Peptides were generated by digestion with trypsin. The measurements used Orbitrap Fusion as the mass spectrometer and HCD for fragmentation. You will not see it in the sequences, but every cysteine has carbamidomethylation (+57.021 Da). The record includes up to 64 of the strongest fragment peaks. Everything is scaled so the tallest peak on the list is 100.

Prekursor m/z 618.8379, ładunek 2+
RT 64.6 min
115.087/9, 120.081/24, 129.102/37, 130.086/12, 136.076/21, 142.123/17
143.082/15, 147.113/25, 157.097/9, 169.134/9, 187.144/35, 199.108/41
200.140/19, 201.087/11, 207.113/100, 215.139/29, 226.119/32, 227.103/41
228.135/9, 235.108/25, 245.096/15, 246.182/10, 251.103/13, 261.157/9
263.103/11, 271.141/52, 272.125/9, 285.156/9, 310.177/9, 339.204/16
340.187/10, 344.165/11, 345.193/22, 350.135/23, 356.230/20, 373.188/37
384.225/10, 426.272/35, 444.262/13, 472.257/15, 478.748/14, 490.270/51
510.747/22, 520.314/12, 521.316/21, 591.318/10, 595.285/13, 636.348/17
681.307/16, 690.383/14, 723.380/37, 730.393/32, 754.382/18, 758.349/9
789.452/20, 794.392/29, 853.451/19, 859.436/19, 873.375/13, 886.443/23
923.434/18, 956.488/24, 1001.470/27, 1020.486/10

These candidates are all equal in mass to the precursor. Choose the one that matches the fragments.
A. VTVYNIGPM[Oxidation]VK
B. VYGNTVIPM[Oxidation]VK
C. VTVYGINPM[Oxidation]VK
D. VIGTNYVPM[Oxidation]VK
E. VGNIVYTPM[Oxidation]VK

E, that is, VGNIVYTPM[Oxidation]VK. Compare the matched b and y ions: 4 for A, 3 for B, 3 for C, 3 for D and 9 for E.

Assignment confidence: 99%
Matched peaks: {"a2": 129.102, "y1-NH3": 130.086, "imm(Y)": 136.076, "y1": 147.113, "b2": 157.097, "y2": 246.182, "b3": 271.141, "int(GNI)": 285.156, "int(PM[Oxidation]V)": 344.165, "a4": 356.230, "b4": 384.225, "y4-CH4SO": 426.272, "y4-H2O": 472.257, "y4": 490.270, "y5": 591.318, "y6-CH4SO": 690.383, "y6": 754.382, "y7-CH4SO": 789.452, "y7": 853.451}